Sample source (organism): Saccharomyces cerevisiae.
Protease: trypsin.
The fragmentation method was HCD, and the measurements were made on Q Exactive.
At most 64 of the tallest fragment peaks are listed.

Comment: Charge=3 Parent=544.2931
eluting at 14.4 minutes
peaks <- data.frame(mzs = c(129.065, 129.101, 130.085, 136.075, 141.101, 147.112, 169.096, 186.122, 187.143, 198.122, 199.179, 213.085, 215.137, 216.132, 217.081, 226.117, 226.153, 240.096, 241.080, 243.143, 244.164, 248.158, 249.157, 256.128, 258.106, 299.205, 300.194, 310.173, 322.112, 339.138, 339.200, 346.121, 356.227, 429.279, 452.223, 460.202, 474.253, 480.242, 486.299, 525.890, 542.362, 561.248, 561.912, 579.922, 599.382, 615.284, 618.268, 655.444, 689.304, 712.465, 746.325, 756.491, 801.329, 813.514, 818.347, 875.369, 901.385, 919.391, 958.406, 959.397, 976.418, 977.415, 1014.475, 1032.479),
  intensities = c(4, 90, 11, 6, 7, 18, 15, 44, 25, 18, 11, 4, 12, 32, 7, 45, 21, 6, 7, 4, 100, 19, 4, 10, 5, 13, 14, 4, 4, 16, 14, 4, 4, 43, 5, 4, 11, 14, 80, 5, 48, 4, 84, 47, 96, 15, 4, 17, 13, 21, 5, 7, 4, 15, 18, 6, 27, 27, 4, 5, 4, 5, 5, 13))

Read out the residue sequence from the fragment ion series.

The precursor ion (m/z 544.2931, charge 3+) has a neutral mass of 1629.857 Da.

y series, read from the C-terminus, beginning at water plus a proton (19.018):
y1 147.112: +128.094 = K
y2 244.164: +97.052 = P
y3 429.279: +185.115 = K(+57.02)
y4 486.299: +57.020 = G
y5 599.382: +113.083 = L/I
y6 712.465: +113.083 = L/I
y7 813.514: +101.049 = T
The last y ion falls 817.35 short of MH+, which corresponds to residues not identified by this step

The b ions, taken from the N-terminus, build up from a proton (1.007):
b2 216.132: +215.125 = a gap that could be K + S
b(n) 561.248: +345.116 = residues not identified by this step
b(n) 689.304: +128.056 = Q
b(n) 818.347: +129.043 = E
b(n) 919.391: +101.044 = T
b(n) 1032.479: +113.088 = L/I

So far the sequence reads [215.125][345.116]QETLLGK(cam)PK, with masses in place of the unread parts. Any L could be I.

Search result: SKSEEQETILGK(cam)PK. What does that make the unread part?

The gap of 215.125 is SK, calculated 215.127.
The gap of 345.116 is SEE, calculated 345.117.
Peptide mass: 1629.857 Da (calculated).

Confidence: probable, 90%
Annotated peaks: 129.10 [y1-H2O], 130.09 [y1-NH3], 147.11 [y1], 187.14 [TI-CO internal], 198.12 [b2-H2O], 215.14 [TI internal], 216.13 [b2], 217.08 [SE internal], 226.15 [y2-H2O], 240.10 [EQ-H2O internal], 243.14 [GK(cam) internal], 244.16 [y2], 258.11 [EQ internal], 300.19 [y5 2+], 346.12 [SEE internal], 356.23 [LGK(cam) internal], 429.28 [y3], 460.20 [b8 2+], 486.30 [y4], 561.25 [b5], 599.38 [y5], 689.30 [b6], 712.47 [y6], 813.51 [y7], 818.35 [b7], 901.39 [b8-H2O], 919.39 [b8], 1014.48 [b9-H2O], 1032.48 [b9]